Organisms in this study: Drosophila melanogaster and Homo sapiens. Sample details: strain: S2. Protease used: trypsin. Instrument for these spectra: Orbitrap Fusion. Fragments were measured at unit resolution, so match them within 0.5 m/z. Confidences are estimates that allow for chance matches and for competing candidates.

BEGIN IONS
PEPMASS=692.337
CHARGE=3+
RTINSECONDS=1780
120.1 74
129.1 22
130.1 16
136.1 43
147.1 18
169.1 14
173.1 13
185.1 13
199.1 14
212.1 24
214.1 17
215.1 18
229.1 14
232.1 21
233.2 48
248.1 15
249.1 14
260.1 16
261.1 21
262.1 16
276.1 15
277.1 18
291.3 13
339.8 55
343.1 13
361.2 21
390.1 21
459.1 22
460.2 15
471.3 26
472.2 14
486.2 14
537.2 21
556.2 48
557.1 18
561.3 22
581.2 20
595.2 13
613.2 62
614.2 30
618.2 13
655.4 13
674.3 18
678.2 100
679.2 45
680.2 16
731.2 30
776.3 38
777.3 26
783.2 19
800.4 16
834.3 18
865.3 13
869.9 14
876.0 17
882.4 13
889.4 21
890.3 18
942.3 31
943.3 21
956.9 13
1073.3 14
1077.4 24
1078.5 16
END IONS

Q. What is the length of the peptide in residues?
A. 20 residues long.

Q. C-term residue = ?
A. Lysine, i.e. K.

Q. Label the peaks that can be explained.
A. y1 = 147.1 | y5 = 459.1 | y6 = 556.2 | y7 = 613.2 | y8 = 776.3 | y9 = 889.4 | b2 = 260.1 | b6 = 618.2 | b7 = 731.2 | b9 = 942.3 | b10 = 1073.3 | b10^2 = 537.2 | y1-H2O = 129.1 | a3 = 361.2 | Y immonium = 136.1 | y6 iso1 = 557.1 | y7 iso1 = 614.2 | b9 iso1 = 943.3

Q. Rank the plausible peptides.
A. C(cam)VEGGDLPNMLLYGPPGTGK
Confidence: confident